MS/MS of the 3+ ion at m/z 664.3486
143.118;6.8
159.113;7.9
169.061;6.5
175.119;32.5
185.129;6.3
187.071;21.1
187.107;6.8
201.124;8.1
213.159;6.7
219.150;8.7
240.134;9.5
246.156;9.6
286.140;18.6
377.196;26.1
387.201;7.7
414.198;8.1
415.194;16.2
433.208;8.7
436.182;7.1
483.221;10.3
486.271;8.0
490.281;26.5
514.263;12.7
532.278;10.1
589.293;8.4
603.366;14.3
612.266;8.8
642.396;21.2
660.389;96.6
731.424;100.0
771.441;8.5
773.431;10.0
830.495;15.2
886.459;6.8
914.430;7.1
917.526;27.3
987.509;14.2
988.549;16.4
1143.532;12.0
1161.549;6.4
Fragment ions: 175.12 -> y1 +R | 246.16 -> y2 +A | 377.20 -> y3 +M | 490.28 -> y4 +L | 603.37 -> y5 +L | 660.39 -> y6 +G | 731.42 -> y7 +A | 830.50 -> y8 +V | 917.53 -> y9 +S | 187.07 -> b2 +EG | 286.14 -> b3 +V | 433.21 -> b4 +F | 532.28 -> b5 +V | 1161.55 -> b12 | 486.27 -> y10-NH3++ | 169.06 -> b2-H2O | 415.19 -> b4-H2O | 514.26 -> b5-H2O | 914.43 -> b9-H2O | 1143.53 -> b12-H2O | 159.11 -> SV-CO internal | 187.11 -> SV internal | 414.20 -> PSSAA internal
Hits: {"EGVFVEPSSAASVAGLLMAR": "99%"}
Chemical formula: C87H143N23O28S; Intensity explained: 75%; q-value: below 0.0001; Taxon: Frankia alni

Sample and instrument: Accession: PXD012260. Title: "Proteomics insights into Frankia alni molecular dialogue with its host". The sample was sourced from Frankia alni ACN14a. Sample details: strain: ACN14a. Peptides were generated by digestion with trypsin. The spectra were recorded on Q Exactive.